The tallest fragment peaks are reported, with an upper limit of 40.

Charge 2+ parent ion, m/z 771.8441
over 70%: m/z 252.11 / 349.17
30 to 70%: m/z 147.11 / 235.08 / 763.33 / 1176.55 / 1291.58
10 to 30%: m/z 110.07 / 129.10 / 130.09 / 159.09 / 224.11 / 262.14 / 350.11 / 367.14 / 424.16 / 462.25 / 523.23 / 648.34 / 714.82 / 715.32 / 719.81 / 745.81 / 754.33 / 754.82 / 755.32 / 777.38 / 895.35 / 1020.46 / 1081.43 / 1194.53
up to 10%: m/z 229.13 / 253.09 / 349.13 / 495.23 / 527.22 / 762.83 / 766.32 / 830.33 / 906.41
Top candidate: NHDGVNEEWISDK
Confidence: 0.99
Precursor mass error: -0.6 ppm
Intensity explained: 88%
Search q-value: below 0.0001
Organism: Paracoccus denitrificans
Measured neutral mass: 1541.674 Da
Residues whose order the peaks leave open: N6-E7
Ions assigned: 252.11: b2; 349.17: y3; 235.08: b2-NH3; 1291.58: y11; 763.33: precursor-NH3^2; 1176.55: y10; 147.11: y1; 462.25: y4; 1020.46: y8; 367.14: b3; 262.14: y2; 715.32: y12^2 M+1; 895.35: b8; 129.10: y1-H2O; 110.07: immonium H; 714.82: y12^2; 1081.43: b9; 224.11: a2; 159.09: immonium W; 523.23: b5; 648.34: y5; 1194.53: b10; 424.16: b4; 777.38: y6; 130.09: y1-NH3; 350.11: b3-NH3; 349.13: b3-H2O; 766.32: b7; 495.23: a5; 253.09: internal-HD

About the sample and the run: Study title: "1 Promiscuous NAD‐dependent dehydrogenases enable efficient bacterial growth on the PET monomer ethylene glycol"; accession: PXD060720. The origin of the sample is Paracoccus denitrificans SD1. Sample conditions: material: cells. The proteins underwent trypsin digestion. The instrument in this experiment was Orbitrap Exploris 480; ions were fragmented by HCD.